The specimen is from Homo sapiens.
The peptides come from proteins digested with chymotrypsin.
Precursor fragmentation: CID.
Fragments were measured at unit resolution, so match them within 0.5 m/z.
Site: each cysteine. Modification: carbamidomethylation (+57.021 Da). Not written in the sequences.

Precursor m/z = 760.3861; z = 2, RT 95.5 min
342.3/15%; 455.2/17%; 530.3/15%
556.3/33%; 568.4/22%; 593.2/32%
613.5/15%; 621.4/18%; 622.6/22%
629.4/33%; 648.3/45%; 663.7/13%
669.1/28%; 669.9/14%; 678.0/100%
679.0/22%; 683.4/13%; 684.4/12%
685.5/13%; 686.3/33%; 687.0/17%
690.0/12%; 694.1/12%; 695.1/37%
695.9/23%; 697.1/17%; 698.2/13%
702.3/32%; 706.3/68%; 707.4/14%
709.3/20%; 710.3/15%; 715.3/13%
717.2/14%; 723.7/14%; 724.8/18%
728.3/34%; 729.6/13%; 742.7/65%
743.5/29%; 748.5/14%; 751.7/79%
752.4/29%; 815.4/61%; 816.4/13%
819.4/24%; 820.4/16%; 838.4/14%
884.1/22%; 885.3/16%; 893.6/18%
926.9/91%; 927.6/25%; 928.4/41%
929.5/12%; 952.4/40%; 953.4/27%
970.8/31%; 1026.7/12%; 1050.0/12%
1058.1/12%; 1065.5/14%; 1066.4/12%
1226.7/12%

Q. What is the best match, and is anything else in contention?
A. LDILIDQGKDDQF - 99%

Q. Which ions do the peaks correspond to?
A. b3 (342.3) | b4 (455.2) | b10^2 (556.3) | b5 (568.4) | b12^2 (678.0) | b6 (683.4) | y6 (709.3) | precursor-H2O^2 (751.7) | y8 (952.4) | y8 iso1 (953.4) | y9 (1065.5) | y9 iso1 (1066.4) | b11 (1226.7)

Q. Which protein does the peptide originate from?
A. S-formylglutathione hydrolase (ESD, P10768), residues 216 to 228.

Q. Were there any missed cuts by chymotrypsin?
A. 2 missed: after L1 and L4.